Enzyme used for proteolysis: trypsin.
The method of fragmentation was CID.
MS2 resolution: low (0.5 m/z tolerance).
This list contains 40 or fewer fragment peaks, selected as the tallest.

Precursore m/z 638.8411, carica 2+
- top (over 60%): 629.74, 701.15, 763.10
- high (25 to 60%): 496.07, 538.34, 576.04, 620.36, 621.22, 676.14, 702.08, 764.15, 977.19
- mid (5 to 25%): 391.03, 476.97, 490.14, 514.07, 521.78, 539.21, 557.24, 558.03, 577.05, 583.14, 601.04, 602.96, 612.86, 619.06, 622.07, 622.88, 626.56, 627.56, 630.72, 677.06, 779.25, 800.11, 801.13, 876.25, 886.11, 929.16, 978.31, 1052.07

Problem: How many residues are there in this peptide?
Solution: 12 residues long.

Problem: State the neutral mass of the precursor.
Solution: 1275.668 Da, calculated as (m/z − 1.00728) × 2.

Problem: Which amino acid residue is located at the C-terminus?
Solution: The residue is arginine (R).

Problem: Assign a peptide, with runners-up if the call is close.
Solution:
1. SLVTLSGEVDTR (prob. 99%)

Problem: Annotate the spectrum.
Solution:
mz,ion
391.03,y3
490.14,y4
496.07,b5-H2O
514.07,b5
583.14,b6-H2O
601.04,b6 or y5-H2O
619.06,y5
629.74,parent-H2O 2+
676.14,y6
677.06,y6 M+1
763.10,y7
764.15,y7 M+1
876.25,y8
886.11,b9
977.19,y9
978.31,y9 M+1

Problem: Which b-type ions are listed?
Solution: b5 and b9.

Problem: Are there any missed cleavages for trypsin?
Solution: Missed cleavages: none.

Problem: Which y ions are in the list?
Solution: y3, y4, y5, y6, y7, y8 and y9.